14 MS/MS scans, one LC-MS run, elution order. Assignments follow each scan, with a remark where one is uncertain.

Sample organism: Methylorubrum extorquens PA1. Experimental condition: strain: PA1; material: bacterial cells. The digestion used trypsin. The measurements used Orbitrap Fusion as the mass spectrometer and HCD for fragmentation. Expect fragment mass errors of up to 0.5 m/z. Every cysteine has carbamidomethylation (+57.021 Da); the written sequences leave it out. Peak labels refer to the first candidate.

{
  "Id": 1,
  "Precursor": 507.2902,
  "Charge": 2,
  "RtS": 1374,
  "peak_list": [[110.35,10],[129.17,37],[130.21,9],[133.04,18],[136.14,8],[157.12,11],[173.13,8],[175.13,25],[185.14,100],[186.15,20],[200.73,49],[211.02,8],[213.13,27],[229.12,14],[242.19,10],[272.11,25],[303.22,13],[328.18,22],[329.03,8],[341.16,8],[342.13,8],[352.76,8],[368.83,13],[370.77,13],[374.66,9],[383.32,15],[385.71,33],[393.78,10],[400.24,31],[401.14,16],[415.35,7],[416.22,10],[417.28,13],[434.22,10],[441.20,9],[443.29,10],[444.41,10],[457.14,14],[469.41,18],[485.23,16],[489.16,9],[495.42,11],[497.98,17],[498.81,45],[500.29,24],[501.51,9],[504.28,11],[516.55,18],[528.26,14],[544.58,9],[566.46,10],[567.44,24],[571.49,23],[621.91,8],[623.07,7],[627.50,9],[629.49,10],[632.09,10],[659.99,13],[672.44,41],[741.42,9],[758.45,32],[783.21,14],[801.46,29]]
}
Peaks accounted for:
- b5, 400.24
- y2 or b3, 272.11
- y1, 175.13
- b6, 528.26
- y1-H2O, 157.12
- b7, 627.50
- a2, 173.13
ID: LSAGAKVDPR [40%]; else ETGPLVLER [5%]; else none of these [55%]

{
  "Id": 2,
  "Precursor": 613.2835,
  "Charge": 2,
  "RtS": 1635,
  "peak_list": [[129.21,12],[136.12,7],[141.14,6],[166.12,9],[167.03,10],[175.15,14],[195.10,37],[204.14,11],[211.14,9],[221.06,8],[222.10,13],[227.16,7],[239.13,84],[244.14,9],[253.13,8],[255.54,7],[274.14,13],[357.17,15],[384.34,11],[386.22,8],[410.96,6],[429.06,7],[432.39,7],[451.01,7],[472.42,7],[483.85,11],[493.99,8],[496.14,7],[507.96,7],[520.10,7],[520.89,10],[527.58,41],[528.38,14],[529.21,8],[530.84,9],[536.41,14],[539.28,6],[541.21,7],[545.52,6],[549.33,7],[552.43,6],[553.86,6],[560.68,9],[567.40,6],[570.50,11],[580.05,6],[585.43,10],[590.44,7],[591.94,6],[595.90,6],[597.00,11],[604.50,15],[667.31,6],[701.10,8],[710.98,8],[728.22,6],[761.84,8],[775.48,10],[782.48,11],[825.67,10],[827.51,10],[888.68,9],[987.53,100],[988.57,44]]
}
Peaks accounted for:
- y8, 987.53
- b2, 239.13
- y8+i, 988.57
- parent-H2O^2, 604.50
- y1, 175.15
- y2, 274.14
- y6, 775.48
- a2, 211.14
- b2-H2O, 221.06
- y3-NH3, 386.22
ID: THPDWEGEVR [60%]; else none of these [40%]

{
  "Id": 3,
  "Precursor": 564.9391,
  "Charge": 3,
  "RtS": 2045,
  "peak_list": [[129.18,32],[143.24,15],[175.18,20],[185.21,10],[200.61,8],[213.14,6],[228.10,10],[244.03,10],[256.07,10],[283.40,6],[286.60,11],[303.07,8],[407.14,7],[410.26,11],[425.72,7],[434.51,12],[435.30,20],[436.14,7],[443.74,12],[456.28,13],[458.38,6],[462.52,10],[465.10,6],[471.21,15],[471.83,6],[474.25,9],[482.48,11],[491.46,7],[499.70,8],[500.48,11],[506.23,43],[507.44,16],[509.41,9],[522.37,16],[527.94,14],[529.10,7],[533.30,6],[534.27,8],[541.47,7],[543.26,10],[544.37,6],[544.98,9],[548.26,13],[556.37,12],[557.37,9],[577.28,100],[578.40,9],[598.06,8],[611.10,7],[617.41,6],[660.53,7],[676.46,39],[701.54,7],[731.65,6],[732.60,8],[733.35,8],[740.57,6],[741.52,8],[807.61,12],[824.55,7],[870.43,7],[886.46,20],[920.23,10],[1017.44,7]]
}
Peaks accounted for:
- y5, 577.28
- y4, 506.23
- y6, 676.46
- y3, 435.30
- b8, 886.46
- y1, 175.18
- b8^2, 443.74
- b5, 556.37
- b4-NH3, 410.26
- b9-H2O^2, 500.48
- b2, 228.10
- y5+i, 578.40
- b9^2, 509.41
- y13^2, 733.35
- b9, 1017.44
- y3+i, 436.14
- y12-H2O^2, 660.53
ID: VKQAESDQMVAAMER [98%]
Molecular formula: C68H117N21O25S2
Bonds covered: 8 of 14

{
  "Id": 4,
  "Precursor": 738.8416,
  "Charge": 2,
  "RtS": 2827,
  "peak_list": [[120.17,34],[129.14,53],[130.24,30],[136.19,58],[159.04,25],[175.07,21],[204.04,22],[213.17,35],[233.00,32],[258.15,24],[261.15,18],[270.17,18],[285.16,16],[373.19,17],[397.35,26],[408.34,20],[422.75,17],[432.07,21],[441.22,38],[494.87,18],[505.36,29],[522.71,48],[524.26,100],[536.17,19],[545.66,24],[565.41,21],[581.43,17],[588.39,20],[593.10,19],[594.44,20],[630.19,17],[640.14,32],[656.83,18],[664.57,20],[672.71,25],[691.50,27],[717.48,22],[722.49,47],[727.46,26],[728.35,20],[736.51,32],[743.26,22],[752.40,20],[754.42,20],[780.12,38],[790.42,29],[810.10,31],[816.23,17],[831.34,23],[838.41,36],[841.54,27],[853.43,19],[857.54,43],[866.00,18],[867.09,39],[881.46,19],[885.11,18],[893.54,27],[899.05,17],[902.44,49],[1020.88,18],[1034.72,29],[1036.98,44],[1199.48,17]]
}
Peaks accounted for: no assignments
ID: none found

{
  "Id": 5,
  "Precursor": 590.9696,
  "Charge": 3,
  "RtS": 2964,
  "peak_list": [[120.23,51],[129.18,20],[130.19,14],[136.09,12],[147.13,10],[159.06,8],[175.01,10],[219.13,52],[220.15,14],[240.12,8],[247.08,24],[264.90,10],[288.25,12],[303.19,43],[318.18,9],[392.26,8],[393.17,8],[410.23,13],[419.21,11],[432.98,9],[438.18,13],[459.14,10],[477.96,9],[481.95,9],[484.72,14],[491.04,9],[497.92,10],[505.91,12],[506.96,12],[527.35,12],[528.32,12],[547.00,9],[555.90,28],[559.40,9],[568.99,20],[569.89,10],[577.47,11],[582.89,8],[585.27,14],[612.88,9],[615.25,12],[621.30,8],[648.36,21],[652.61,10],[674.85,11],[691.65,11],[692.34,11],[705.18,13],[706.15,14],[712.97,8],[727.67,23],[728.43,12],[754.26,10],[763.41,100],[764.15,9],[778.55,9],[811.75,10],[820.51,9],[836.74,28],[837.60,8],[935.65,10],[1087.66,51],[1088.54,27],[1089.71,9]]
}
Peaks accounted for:
- a2, 219.13
- y9, 1087.66
- imm F, 120.23
- y2, 303.19
- y15^2, 836.74
- y9+i, 1088.54
- b2, 247.08
- y13^2, 727.67
- parent-H2O^3, 585.27
- y5, 705.18
- y1, 175.01
- b3, 318.18
- y10^2, 612.88
- imm W, 159.06
ID: VFAAGTHPTAIWTDQR [75%]; else none of these [25%]

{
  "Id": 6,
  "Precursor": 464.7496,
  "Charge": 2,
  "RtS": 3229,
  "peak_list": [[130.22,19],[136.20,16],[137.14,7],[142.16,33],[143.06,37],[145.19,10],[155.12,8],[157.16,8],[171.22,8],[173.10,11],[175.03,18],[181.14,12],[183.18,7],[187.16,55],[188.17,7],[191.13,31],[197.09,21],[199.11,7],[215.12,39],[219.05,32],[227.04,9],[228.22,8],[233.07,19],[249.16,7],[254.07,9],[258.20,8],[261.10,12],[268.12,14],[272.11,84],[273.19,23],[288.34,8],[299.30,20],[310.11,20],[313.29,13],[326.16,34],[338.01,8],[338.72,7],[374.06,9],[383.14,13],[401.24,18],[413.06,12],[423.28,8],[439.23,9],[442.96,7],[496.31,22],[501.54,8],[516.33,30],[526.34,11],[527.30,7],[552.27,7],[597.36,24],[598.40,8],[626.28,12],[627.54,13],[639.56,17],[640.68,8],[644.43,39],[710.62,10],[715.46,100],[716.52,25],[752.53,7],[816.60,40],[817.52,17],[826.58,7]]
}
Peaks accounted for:
- y2, 272.11
- b2, 219.05
- a2, 191.13
- y5, 597.36
- y5^2, 299.30
- y1, 175.03
- y6, 710.62
- y2-H2O, 254.07
- y5+i, 598.40
- y1-H2O, 157.16
ID: SMLPLDPR [35%]; else none of these [65%]

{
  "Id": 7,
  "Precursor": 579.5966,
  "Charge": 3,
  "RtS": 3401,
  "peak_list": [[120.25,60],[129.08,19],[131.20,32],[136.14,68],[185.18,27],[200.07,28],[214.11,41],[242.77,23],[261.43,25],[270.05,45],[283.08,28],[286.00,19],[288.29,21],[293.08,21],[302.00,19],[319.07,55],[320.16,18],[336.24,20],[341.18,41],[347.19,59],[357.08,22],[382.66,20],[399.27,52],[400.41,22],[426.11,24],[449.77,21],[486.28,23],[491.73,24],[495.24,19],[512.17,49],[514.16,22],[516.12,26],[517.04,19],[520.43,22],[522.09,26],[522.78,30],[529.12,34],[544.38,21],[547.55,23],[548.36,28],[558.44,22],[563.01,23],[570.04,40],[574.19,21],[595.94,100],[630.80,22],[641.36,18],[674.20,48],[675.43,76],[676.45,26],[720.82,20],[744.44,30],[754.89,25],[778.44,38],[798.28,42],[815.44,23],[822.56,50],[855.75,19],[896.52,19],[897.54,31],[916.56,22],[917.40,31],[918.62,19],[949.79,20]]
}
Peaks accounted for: no assignments
ID: unidentified

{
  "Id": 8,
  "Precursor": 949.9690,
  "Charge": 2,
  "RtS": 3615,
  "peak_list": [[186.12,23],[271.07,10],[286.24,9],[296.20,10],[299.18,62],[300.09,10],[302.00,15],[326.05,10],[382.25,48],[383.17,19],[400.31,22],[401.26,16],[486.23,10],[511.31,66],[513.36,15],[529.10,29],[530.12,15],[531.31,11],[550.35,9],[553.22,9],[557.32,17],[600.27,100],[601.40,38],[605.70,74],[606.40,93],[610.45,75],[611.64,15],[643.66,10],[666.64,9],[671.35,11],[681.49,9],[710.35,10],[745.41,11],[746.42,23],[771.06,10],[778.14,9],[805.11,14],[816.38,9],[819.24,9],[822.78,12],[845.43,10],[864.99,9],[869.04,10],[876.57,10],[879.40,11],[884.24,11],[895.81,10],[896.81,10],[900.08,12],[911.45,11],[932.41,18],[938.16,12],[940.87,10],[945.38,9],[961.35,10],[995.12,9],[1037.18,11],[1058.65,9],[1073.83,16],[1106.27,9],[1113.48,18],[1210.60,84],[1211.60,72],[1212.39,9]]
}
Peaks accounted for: no assignments
ID: unassigned

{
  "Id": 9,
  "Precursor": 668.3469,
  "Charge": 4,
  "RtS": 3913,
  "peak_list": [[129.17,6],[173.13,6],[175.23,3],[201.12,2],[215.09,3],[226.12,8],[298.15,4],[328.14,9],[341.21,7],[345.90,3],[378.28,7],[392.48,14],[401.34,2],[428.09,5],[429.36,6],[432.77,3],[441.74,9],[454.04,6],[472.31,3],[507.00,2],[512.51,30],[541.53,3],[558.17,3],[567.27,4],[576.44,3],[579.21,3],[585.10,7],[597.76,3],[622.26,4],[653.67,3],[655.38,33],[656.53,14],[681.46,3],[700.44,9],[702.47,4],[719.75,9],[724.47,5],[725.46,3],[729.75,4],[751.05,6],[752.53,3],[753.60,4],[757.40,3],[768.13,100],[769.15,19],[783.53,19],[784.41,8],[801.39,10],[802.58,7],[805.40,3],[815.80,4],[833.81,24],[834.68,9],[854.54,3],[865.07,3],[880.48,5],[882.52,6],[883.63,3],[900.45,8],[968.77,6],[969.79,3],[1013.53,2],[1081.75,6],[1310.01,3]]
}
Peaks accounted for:
- y5 or b7, 655.38
- y5^2 or b7^2, 328.14
- b15-H2O^2 or b15-NH3^2, 719.75
- y1, 175.23
- b10-NH3, 1013.53
ID: QAAALLSEMDAGSLPVFVGGTGLYFR [35%]; else none of these [65%]

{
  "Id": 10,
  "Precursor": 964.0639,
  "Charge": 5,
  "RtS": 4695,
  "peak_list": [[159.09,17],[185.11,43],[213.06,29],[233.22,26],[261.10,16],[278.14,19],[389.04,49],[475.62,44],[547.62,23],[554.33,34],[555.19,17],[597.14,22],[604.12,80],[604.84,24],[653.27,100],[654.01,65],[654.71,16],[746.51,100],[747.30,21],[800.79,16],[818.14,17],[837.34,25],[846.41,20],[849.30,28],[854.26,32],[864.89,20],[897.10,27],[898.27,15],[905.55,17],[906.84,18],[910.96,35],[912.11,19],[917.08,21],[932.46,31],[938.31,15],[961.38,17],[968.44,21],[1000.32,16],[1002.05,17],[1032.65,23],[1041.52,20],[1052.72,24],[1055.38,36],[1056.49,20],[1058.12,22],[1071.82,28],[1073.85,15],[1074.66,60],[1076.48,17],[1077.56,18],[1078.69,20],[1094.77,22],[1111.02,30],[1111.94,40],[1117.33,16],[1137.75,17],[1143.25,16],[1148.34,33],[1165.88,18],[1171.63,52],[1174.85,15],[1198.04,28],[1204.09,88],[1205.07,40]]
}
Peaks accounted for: no assignments
ID: unassigned

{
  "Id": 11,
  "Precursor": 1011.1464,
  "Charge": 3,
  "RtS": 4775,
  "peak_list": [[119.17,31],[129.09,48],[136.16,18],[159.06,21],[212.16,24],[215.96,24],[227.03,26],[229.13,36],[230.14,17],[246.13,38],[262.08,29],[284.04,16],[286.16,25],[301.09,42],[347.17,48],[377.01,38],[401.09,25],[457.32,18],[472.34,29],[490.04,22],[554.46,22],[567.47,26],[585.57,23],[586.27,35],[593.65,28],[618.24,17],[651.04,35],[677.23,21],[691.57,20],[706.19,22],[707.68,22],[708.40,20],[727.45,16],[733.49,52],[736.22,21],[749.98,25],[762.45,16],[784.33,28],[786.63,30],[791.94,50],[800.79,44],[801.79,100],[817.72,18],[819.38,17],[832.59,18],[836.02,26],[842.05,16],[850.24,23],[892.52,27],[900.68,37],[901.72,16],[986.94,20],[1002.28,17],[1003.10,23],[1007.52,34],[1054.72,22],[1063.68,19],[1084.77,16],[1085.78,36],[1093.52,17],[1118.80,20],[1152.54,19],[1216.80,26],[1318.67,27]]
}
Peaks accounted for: no assignments
ID: unknown

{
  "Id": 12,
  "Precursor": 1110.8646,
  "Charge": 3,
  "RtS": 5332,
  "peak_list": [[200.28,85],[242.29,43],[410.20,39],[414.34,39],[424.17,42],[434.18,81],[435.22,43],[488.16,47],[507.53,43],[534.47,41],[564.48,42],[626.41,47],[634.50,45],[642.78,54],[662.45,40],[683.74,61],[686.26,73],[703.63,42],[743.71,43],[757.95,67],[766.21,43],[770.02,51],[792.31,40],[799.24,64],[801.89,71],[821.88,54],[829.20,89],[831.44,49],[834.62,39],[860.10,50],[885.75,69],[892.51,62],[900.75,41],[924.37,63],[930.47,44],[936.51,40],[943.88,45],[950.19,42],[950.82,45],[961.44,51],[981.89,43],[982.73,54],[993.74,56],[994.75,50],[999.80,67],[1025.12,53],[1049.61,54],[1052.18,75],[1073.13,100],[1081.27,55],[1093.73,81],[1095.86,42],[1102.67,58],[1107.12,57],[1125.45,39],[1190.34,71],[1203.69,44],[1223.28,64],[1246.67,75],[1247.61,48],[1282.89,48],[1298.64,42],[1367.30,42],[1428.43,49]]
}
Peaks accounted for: no assignments
ID: unidentified

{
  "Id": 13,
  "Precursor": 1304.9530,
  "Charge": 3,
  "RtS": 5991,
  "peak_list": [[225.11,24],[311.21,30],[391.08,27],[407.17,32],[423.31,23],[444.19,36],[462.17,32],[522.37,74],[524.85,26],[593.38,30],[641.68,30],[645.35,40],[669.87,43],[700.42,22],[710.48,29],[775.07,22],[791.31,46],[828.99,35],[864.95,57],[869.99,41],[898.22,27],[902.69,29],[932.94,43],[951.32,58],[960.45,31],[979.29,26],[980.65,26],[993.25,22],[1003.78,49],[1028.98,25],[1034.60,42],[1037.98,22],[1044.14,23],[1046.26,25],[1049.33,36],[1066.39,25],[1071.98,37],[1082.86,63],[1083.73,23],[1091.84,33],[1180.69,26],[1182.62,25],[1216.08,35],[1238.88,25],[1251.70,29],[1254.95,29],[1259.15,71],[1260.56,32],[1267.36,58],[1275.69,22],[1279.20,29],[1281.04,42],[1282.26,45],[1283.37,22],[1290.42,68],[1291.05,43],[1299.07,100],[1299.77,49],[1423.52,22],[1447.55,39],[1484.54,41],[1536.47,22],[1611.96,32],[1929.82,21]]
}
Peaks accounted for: no assignments
ID: no confident match

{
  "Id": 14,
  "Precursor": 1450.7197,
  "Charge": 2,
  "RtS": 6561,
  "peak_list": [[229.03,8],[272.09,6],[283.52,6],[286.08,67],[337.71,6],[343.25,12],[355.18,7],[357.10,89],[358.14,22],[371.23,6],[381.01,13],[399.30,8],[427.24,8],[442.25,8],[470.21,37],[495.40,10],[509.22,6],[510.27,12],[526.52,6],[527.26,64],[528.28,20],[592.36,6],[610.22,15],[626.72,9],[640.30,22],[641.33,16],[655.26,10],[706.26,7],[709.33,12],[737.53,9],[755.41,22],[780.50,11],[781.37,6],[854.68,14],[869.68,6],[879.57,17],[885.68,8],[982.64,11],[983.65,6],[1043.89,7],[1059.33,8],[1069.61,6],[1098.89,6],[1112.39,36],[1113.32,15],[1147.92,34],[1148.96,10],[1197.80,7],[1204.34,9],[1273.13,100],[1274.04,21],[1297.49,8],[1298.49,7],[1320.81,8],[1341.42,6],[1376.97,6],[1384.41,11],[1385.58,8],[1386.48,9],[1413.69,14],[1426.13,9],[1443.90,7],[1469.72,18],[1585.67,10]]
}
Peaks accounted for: no assignments
ID: not identified